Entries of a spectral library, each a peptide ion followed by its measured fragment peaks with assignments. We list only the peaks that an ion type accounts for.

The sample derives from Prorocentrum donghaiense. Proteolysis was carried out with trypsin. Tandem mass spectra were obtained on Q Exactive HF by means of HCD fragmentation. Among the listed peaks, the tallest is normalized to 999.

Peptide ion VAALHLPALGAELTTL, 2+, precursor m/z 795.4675
peak(102.055, 315) = imm E
peak(110.071, 304) = imm H
peak(143.117, 141) = a2
peak(171.113, 237) = b2
peak(215.138, 325) = y2-H2O
peak(233.149, 498) = y2
peak(242.149, 198) = b3
peak(258.108, 176) = int GAE
peak(282.181, 58) = int LPA
peak(334.193, 59) = y3
peak(371.191, 109) = int LGAE
peak(464.298, 102) = a5
peak(492.294, 352) = b5
peak(577.379, 160) = a6
peak(605.376, 999) = b6
peak(773.467, 174) = b8
peak(886.556, 232) = b9
peak(943.569, 193) = b10
peak(1014.603, 229) = b11
peak(1143.649, 544) = b12
peak(1256.737, 103) = b13
Confidence: 0.99

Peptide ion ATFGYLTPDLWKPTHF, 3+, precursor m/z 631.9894
peak(110.071, 68) = imm H
peak(120.081, 999) = imm F
peak(136.075, 450) = imm Y
peak(145.097, 153) = a2
peak(155.081, 28) = b2-H2O
peak(159.091, 38) = imm W
peak(173.092, 122) = b2
peak(177.101, 18) = int FG-CO
peak(185.091, 24) = int PD-CO
peak(187.144, 31) = int LT-CO
peak(193.096, 77) = int GY-CO
peak(205.096, 29) = int FG
peak(213.087, 99) = int PD
peak(215.138, 85) = int LT
peak(221.092, 102) = int GY
peak(221.128, 91) = int TF-CO
peak(231.111, 24) = int TF-H2O
peak(249.124, 30) = int TF
peak(249.159, 78) = int YL-CO
peak(277.154, 31) = int YL
peak(302.148, 37) = b3-H2O
peak(303.146, 122) = y2
peak(306.145, 33) = int TFG
peak(314.133, 24) = int TPD
peak(326.170, 85) = int PDL
peak(334.176, 71) = int GYL
peak(359.173, 17) = b4-H2O
peak(368.159, 65) = int FGY
peak(404.189, 21) = y3
peak(501.246, 181) = y4
peak(512.244, 26) = int PDLW
peak(629.335, 62) = y5
peak(640.339, 25) = int PDLWK
peak(815.413, 37) = y6
peak(928.494, 26) = y7
peak(1140.591, 121) = y9
Confidence: 0.99

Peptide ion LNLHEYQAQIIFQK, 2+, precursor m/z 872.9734
peak(101.071, 239) = imm Q
peak(110.071, 817) = imm H
peak(120.081, 528) = imm F
peak(129.102, 442) = y1-H2O
peak(130.086, 266) = y1-NH3
peak(136.076, 102) = imm Y
peak(147.113, 472) = y1
peak(200.103, 137) = int QA
peak(200.139, 81) = a2
peak(211.107, 93) = b2-NH3
peak(223.155, 127) = int LH-CO
peak(227.175, 82) = int II
peak(228.134, 693) = b2
peak(233.164, 89) = int IF-CO
peak(251.150, 185) = int LH
peak(257.160, 384) = y2-H2O
peak(258.144, 635) = y2-NH3
peak(261.158, 126) = int IF
peak(267.108, 287) = int HE
peak(275.171, 434) = y2
peak(276.134, 422) = int FQ
peak(313.187, 179) = int AQI
peak(380.193, 127) = int LHE
peak(422.239, 999) = y3
peak(535.324, 423) = y4
peak(549.272, 109) = b9++
peak(579.325, 112) = a5
peak(607.319, 532) = b5
peak(648.407, 150) = y5
peak(702.870, 91) = y11++
peak(770.382, 222) = b6
peak(776.467, 90) = y6
peak(847.502, 180) = y7
peak(898.438, 249) = b7
peak(969.477, 281) = b8
peak(975.562, 127) = y8
peak(1080.509, 82) = b9-NH3
peak(1097.536, 616) = b9
peak(1138.625, 367) = y9
peak(1193.589, 87) = b10-NH3
peak(1210.619, 452) = b10
peak(1267.665, 330) = y10
peak(1323.709, 224) = b11
peak(1404.717, 129) = y11
peak(1470.777, 68) = b12
Confidence: 0.99